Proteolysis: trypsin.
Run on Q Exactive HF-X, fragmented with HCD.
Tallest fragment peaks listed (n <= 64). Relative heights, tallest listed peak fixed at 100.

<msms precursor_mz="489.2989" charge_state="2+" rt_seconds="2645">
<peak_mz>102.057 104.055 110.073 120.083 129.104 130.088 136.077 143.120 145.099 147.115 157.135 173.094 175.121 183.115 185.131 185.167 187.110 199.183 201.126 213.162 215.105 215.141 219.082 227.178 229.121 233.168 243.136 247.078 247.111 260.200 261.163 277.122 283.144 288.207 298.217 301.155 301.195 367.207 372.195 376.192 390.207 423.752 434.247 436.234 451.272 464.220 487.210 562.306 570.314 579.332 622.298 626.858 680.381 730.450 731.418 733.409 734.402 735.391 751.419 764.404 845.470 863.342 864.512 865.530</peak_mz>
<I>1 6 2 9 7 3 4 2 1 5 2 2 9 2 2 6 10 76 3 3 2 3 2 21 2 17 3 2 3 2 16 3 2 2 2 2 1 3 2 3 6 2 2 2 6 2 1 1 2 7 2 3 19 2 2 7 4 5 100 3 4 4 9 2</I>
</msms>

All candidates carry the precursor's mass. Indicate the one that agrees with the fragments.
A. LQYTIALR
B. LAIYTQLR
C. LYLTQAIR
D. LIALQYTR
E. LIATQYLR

The answer is E.

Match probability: 0.99
Fragment annotation: {"y1+ +R": 175.121, "y2+ +L": 288.207, "y3+ +Y": 451.272, "y4+ +Q": 579.332, "y5+ +T": 680.381, "y6+ +A": 751.419, "y7+ +I": 864.512, "b2+ +LI": 227.178, "b3+ +A": 298.217, "y3-NH3+": 434.247, "y4-NH3+": 562.306, "y6-H2O+": 733.409, "y6-H2O++": 367.207, "y7-H2O++": 423.752, "a2+": 199.183, "int. AT-CO": 145.099, "int. IA-CO": 157.135, "int. AT": 173.094, "int. IA": 185.131, "int. ATQ-H2O": 283.144, "int. ATQ": 301.155, "int. ATQY": 464.220, "imm(Y)": 136.077}